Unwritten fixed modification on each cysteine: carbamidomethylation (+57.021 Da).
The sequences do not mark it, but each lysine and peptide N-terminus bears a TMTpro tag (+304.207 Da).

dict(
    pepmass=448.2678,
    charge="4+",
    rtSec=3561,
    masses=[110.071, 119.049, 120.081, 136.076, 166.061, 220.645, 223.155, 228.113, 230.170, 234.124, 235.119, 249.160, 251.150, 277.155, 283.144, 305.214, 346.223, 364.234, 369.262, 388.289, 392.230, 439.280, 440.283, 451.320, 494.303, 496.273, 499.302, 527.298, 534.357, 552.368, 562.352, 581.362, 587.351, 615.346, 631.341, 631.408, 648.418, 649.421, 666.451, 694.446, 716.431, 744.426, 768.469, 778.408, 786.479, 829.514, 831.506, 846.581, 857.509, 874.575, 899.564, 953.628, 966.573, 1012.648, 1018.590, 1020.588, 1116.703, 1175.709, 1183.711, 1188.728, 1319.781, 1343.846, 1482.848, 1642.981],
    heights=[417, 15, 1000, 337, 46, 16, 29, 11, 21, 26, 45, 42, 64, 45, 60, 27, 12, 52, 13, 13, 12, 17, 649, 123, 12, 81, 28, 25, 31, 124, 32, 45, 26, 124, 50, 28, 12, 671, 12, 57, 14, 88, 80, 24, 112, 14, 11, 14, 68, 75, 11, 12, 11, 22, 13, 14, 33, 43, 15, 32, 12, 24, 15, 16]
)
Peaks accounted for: y(1) +K = 451.320 | y(2) +T = 552.368 | y(3) +P = 649.421 | y(4) +H = 786.479 | y(5) +I = 899.564 | y(6) +L = 1012.648 | y(7) +Y = 1175.709 | b(2) +FY = 615.346 | b(3) +Y = 778.408 | y(2)-H2O = 534.357 | y(3)-H2O = 631.408 | y(4)-H2O = 768.469 | a(2) = 587.351 | int IH-CO = 223.155 | int HP = 235.119 | int YL-CO = 249.160 | int IH = 251.150 | int YL = 277.155 | int LIH = 364.234 | int YLIH = 527.298 | imm H = 110.071 | imm F = 120.081 | imm Y = 136.076 | tag ion = 305.214
Top candidate: FYYLIHPTK
Probability correct: 0.99
Bonds covered: 7 of 8; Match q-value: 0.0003; Protein match: Hyaluronan and proteoglycan link protein 1 (Hapln1, P03994); Taxon: Rattus norvegicus; Precursor neutral mass: 1789.042 Da; Order not fixed by the main ion series: F1-Y2

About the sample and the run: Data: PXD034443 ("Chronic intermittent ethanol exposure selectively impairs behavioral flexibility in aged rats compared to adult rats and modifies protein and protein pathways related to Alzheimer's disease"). Taxon: Rattus norvegicus. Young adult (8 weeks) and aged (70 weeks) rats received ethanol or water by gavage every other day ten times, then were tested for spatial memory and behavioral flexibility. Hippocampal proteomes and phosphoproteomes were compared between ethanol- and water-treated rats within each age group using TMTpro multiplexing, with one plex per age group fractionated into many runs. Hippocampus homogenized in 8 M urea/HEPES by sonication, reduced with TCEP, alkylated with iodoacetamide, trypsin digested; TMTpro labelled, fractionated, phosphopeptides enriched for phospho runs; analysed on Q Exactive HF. The sample: material: hippocampus; time: young adult (8 weeks old at start); tmt mix: ethanol gavage and water gavage rats; fraction: 5. Proteins were proteolysed with trypsin. The peptides were measured on Q Exactive HF.